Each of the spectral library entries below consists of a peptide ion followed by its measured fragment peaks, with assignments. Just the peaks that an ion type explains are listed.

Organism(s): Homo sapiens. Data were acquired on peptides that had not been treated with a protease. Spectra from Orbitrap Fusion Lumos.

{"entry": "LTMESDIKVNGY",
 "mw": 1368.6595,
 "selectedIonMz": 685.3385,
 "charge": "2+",
 "mz_values": [136.076, 182.081, 187.144, 197.128, 215.139, 239.103, 318.180, 328.168, 580.309, 693.392, 808.412, 878.424, 895.451, 1006.484, 1007.468, 1017.526, 1024.493, 1137.520, 1138.508, 1155.533, 1256.583],
 "intensity_values": [102, 128, 381, 125, 396, 111, 130, 203, 305, 329, 170, 135, 924, 117, 140, 161, 754, 204, 112, 999, 214],
 "ann": ["imm(Y)", "y1", "a2", "b2-H2O", "b2", "y2", "a3", "b3-H2O", "y5", "y6", "y7", "y8-NH3", "y8", "y9-H2O", "y9-NH3", "b9", "y9", "y10-H2O", "y10-NH3", "y10", "y11"]}
Posterior probability: 99%

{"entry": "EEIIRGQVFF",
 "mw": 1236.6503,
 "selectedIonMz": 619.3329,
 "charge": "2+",
 "mz_values": [120.081, 166.086, 231.097, 241.081, 259.092, 313.154, 413.723, 467.248, 753.399, 808.430, 826.440, 866.487, 897.513, 907.497, 925.508, 979.569, 1044.580, 1054.567, 1072.576],
 "intensity_values": [680, 245, 56, 51, 92, 343, 49, 58, 100, 345, 278, 154, 396, 498, 999, 218, 74, 201, 340],
 "ann": ["imm(F)", "y1", "a2", "b2-H2O", "b2", "y2", "b7 2+", "b4-H2O", "y6", "b7-H2O", "b7", "y7", "a8", "b8-H2O", "b8", "y8", "a9", "b9-H2O", "b9"]}
Posterior probability: 99%

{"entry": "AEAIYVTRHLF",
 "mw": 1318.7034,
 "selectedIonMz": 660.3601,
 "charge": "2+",
 "mz_values": [110.071, 120.081, 136.075, 166.086, 173.092, 201.087, 251.149, 272.123, 279.170, 348.191, 416.227, 443.741, 548.269, 572.329, 624.840, 647.332, 651.354, 673.378, 772.445, 904.487, 918.486, 935.508, 1013.549, 1024.522, 1041.545, 1048.591, 1119.624, 1126.631, 1154.627, 1319.707],
 "intensity_values": [15, 33, 22, 11, 55, 170, 12, 354, 31, 16, 30, 11, 22, 19, 35, 12, 16, 185, 306, 89, 17, 981, 115, 10, 320, 274, 373, 71, 198, 999],
 "ann": ["imm(H)", "imm(F)", "imm(Y)", "y1", "a2", "b2", "int HL", "b3", "y2", "int AIY", "y3", "b8-H2O 2+", "b5", "y4", "y10 2+", "b6", "prec-H2O 2+", "y5", "y6", "b8", "y7-NH3", "y7", "a9", "b9-NH3", "b9", "y8", "y9", "a10", "b10", "prec"]}
Posterior probability: 99%

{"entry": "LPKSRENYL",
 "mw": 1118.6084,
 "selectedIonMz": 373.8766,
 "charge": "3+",
 "mz_values": [132.102, 136.076, 183.149, 211.144, 295.164, 487.225, 598.332, 712.373, 764.356, 781.383, 797.465, 808.429, 825.457, 892.454, 909.479, 960.524, 971.489, 988.517, 1006.529],
 "intensity_values": [244, 616, 80, 48, 35, 81, 26, 964, 53, 298, 74, 65, 656, 83, 277, 999, 60, 180, 262],
 "ann": ["y1", "imm(Y)", "a2", "b2", "y2", "int SREN", "int PKSRE", "int PKSREN", "y6-NH3", "y6", "a7", "b7-NH3", "b7", "y7-NH3", "y7", "a8", "b8-NH3", "b8", "y8"]}
Posterior probability: 99%

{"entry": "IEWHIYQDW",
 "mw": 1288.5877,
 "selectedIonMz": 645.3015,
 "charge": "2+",
 "mz_values": [110.071, 136.076, 159.091, 187.086, 205.097, 215.139, 223.155, 243.133, 244.092, 251.150, 292.128, 296.149, 302.113, 320.123, 324.145, 405.213, 407.155, 414.213, 430.171, 435.177, 437.229, 448.182, 453.187, 515.232, 538.276, 542.270, 548.261, 566.271, 594.219, 600.292, 611.246, 651.360, 679.354, 724.331, 814.423, 842.418, 861.385, 942.479, 952.468, 970.477, 1030.439, 1047.465, 1067.487, 1068.474, 1085.503, 1158.497, 1159.481, 1176.510],
 "intensity_values": [43, 79, 406, 25, 470, 228, 16, 169, 47, 38, 41, 28, 128, 501, 122, 14, 35, 21, 86, 19, 129, 46, 77, 15, 159, 31, 27, 589, 29, 54, 14, 161, 599, 14, 136, 306, 56, 68, 15, 426, 106, 220, 33, 119, 999, 29, 61, 96],
 "ann": ["imm(H)", "imm(Y)", "imm(W)", "y1-H2O", "y1", "a2", "int HI-CO", "b2", "int QD", "int HI", "int YQ", "int WH-CO", "y2-H2O", "y2", "int WH", "int IYQ", "int YQD", "int HIY", "y3-H2O", "int EWH-H2O", "int WHI", "y3", "int EWH", "y7-H2O 2+", "a4", "int HIYQ", "b4-H2O", "b4", "y4-NH3", "int WHIY", "y4", "a5", "b5", "y5", "a6", "b6", "y6", "a7", "b7-H2O", "b7", "y7-NH3", "y7", "b8-H2O", "b8-NH3", "b8", "y8-H2O", "y8-NH3", "y8"]}
Posterior probability: 99%

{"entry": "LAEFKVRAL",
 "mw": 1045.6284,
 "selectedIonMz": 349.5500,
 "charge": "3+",
 "mz_values": [102.055, 120.081, 157.133, 285.192, 293.705, 359.239, 458.307, 586.403, 733.470, 844.500, 862.513],
 "intensity_values": [53, 266, 62, 57, 55, 142, 728, 662, 999, 250, 105],
 "ann": ["imm(E)", "imm(F)", "a2", "y5-NH3 2+", "y5 2+", "y3", "y4", "y5", "y6", "b7", "y7"]}
Posterior probability: 99%